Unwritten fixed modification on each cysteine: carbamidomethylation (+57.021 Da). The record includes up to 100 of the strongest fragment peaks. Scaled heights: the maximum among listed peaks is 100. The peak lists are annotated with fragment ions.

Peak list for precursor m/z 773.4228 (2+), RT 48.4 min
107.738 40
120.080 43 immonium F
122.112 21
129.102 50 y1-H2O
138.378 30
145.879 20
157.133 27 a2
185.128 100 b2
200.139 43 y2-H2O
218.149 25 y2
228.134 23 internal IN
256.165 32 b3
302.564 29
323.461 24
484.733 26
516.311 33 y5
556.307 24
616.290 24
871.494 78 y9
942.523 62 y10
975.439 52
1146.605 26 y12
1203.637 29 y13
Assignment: IAASGGFAGGQINLAAK
Posterior probability: 0.99
Also possible: none close
Mods: none
Backbone bonds with an ion: 8 of 16
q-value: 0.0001
Protein match: Pentafunctional AROM polypeptide (ASPBRDRAFT_506980, A0A1L9UP61)
Residues whose order the peaks leave open: I1-A2, G6-F7, G9-I12, N13-A15, A16-K17

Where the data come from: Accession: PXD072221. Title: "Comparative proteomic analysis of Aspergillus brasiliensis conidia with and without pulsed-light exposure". Source organism: Aspergillus brasiliensis CBS 101740. Sample conditions: strain: CBS 101740; material: conidia; treatment: pulsed light; dose: 1.24 J/cm2. The sample was digested using trypsin. MS/MS acquired on Q Exactive HF.